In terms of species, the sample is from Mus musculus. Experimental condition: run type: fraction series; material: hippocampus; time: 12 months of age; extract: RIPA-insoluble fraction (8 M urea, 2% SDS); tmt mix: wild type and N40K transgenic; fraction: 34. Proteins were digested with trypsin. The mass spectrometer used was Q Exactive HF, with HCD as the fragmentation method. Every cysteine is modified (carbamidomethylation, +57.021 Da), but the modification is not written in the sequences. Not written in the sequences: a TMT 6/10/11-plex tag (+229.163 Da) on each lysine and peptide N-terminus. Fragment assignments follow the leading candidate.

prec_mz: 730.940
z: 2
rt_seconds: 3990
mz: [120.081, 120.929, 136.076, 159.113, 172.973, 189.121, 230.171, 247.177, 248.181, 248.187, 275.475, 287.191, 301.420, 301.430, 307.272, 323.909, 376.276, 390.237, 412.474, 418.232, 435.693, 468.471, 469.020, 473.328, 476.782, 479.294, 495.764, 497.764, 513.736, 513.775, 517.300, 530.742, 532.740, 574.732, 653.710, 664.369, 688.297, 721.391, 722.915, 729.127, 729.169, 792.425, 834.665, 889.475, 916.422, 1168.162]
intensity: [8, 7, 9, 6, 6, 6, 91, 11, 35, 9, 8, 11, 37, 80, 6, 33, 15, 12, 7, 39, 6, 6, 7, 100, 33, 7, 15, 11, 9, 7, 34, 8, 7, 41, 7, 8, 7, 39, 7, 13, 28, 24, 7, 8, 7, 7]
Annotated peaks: 376.276 -> y1 | 473.328 -> y2 | 287.191 -> b1 | 418.232 -> b2 | 517.300 -> b3 | 664.369 -> b4 | 721.391 -> b5 | 792.425 -> b6 | 889.475 -> b7 | 390.237 -> a2 | 120.081 -> imm. F | 230.171 -> intact tag
Candidate: GMVFGAPVPK - almost certain, 99%
Formula: C63[13C]8H115N13[15N]2O15S | Calculated mass: 1459.8627 Da | Matched intensity: 44% | Species: Mus musculus | Order taken from the database: none